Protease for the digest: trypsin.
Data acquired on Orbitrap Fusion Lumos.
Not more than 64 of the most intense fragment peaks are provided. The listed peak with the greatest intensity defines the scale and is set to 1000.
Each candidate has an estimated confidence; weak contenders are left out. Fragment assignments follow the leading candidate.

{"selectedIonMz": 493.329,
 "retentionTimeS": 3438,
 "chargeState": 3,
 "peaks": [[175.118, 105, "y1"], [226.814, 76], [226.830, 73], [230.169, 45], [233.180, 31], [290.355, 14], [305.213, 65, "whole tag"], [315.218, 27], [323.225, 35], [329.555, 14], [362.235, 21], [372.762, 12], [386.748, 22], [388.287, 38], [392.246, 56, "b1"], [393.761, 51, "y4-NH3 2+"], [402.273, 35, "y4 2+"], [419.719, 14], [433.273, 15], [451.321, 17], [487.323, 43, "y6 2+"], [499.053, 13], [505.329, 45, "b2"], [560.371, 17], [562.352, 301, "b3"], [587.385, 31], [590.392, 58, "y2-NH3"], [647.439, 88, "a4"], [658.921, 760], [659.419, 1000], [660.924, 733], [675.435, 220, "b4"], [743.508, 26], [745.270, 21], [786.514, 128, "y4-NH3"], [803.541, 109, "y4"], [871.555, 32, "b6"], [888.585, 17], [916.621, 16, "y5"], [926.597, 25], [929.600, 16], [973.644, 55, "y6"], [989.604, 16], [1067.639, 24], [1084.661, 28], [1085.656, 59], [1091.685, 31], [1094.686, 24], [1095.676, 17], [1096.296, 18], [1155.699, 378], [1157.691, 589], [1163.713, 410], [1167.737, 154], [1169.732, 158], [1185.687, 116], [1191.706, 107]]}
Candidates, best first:
#1 [TMTpro]-SLGLPVK[TMTpro]R [likely, 80%]
#2 [TMTpro]-SLGIPVK[TMTpro]R [unlikely, 20%]
I/L variants: identical fragment masses.